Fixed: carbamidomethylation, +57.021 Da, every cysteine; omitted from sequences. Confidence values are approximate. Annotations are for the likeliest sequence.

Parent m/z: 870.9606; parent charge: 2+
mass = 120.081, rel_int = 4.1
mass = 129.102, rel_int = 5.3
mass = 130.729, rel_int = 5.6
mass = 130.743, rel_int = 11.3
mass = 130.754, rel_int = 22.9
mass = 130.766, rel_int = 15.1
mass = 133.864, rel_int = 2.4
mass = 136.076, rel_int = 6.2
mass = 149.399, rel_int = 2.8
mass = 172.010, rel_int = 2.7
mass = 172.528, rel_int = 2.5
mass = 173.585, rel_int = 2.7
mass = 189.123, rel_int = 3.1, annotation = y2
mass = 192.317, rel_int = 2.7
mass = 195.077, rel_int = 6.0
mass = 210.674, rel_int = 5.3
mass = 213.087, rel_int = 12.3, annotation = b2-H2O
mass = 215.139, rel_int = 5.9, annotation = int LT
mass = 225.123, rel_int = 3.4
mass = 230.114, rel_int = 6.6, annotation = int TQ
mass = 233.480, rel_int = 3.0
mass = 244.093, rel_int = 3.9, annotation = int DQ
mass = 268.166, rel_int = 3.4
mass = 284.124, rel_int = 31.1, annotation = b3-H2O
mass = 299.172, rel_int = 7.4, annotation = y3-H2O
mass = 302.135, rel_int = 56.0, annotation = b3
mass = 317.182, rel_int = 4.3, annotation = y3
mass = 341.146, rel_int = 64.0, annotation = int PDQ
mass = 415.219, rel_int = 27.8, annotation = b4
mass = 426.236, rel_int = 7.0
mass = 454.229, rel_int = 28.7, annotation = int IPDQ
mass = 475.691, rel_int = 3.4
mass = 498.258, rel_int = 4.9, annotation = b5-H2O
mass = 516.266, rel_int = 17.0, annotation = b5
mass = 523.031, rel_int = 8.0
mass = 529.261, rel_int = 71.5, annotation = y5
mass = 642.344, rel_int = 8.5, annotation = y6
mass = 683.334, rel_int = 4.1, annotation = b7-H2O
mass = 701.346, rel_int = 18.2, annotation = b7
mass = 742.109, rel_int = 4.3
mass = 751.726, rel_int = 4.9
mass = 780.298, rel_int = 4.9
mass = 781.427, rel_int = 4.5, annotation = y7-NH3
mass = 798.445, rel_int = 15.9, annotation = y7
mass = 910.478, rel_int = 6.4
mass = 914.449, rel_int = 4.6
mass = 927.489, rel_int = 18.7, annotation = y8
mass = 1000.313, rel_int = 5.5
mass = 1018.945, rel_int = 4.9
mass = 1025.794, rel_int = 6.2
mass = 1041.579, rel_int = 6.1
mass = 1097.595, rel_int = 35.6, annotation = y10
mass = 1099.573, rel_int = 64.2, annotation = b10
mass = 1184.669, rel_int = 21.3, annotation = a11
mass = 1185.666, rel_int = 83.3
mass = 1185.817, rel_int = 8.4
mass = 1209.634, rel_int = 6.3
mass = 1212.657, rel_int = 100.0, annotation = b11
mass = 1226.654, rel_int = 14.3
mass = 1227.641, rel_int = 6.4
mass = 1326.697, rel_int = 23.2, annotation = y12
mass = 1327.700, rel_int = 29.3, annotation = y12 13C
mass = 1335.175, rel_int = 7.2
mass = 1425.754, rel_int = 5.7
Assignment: [+42.0106]-TSALTQGLERIPDQLG
Chance of being right: 99%
Other possibilities: n/a
Mods: acetylation on the N-terminus
Molecular formula: C74H125N21O27
Monoisotopic mass: 1739.9054 Da
Backbone bonds with an ion: 11 of 15
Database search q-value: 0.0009
From protein: Ragulator complex protein LAMTOR4 (LAMTOR4, Q0VGL1)
Position in protein: 2-17
Protein's organism: Homo sapiens
Observed mass: 1739.907 Da
Stretches of unproven order: T1-A3, P12-D13, L15-G16

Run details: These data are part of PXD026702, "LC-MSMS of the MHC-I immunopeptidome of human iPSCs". The sample is from Homo sapiens. The study profiles MHC class I-presented peptides of human induced pluripotent stem cells to find pluripotency-associated peptides that could serve as shared tumor-specific antigens. Three iPSC lines were analysed either untreated or after interferon gamma treatment to raise MHC-I levels, each in two technical injections. Proteolytic digestion was not part of the sample preparation. The data come from Q Exactive HF.